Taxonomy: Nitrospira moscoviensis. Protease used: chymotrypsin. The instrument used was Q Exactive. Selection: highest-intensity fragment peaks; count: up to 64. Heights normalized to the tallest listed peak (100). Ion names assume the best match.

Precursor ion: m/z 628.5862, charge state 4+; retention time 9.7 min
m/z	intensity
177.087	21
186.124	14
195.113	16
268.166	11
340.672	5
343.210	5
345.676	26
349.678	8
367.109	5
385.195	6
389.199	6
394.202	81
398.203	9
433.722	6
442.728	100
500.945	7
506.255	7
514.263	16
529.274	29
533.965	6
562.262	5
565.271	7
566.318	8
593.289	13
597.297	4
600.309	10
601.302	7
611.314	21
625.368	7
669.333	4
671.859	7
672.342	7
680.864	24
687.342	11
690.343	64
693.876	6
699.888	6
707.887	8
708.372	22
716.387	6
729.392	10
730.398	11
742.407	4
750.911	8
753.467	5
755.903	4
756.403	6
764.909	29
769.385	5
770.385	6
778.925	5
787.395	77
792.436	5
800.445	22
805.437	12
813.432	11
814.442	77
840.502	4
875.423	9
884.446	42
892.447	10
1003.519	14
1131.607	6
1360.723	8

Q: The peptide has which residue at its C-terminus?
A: Alanine, symbol A.

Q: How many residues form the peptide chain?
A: 27 residues.

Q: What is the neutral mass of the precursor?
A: In daltons, 2510.316, from (m/z − 1.00728) × 4.

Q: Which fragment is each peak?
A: {"177.087": "y2", "506.255": "y6", "593.289": "y7", "690.343": "y8", "345.676": "y8²⁺", "787.395": "y9", "394.202": "y9²⁺", "884.446": "y10", "442.728": "y10²⁺", "343.210": "b3", "529.274": "b5", "600.309": "b6", "687.342": "b7", "875.423": "b9", "1003.519": "b10", "1131.607": "b11", "1360.723": "b14", "680.864": "b14²⁺", "729.392": "b15²⁺", "764.909": "b16²⁺", "814.442": "b17²⁺", "769.385": "y9-H2O", "385.195": "y9-H2O²⁺", "433.722": "y10-H2O²⁺", "669.333": "b7-H2O", "770.385": "b8-H2O", "671.859": "b14-H2O²⁺", "755.903": "b16-H2O²⁺", "805.437": "b17-H2O²⁺", "186.124": "internal-GK", "195.113": "internal-PP", "268.166": "internal-PAV", "514.263": "internal-PSGSGK", "756.403": "b16-H2O²⁺ 13C"}

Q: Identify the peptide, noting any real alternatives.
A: VSRADASTSKKTGAPAVPPPSGSGKSA
Est. probability: 0.99